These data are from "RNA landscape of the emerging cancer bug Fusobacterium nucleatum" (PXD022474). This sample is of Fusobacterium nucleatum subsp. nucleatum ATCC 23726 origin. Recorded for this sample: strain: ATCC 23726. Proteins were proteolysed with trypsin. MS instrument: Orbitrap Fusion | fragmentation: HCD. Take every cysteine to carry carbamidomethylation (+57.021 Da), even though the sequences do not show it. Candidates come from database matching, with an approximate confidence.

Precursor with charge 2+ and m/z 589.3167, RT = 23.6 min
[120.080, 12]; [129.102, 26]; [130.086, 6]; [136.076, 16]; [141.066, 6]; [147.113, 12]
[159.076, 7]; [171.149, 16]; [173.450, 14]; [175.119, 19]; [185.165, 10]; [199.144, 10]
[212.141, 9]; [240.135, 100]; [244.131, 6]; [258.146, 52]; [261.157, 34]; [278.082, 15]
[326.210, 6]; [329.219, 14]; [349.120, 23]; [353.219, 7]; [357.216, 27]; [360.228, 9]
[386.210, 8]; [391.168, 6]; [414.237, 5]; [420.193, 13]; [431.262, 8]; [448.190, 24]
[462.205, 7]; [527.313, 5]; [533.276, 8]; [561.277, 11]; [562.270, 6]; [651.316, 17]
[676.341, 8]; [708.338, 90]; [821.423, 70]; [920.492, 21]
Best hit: GTVVIGGM(+31.99)AVNK (0.85); else something unlisted (0.15)
Precursor mass error: +1.3 ppm
Share of listed intensity explained: 80%
Bond coverage: 9 of 11
Measured neutral mass: 1176.619 Da
Assigned peaks: 147.113 = y_1, 261.157 = y_2, 360.228 = y_3, 431.262 = y_4, 651.316 = y_6, 708.338 = y_7, 821.423 = y_8, 920.492 = y_9, 159.076 = b_2, 258.146 = b_3, 357.216 = b_4, 527.313 = b_6, 129.102 = y_1-H2O, 130.086 = y_1-NH3, 244.131 = y_2-NH3, 414.237 = y_4-NH3, 141.066 = b_2-H2O, 240.135 = b_3-H2O, 329.219 = a_4, 171.149 = VV-CO internal, 199.144 = VV internal, 278.082 = GGM(+31.99) internal, 349.120 = GGM(+31.99)A internal, 391.168 = IGGM(+31.99) internal, 448.190 = M(+31.99)AVN internal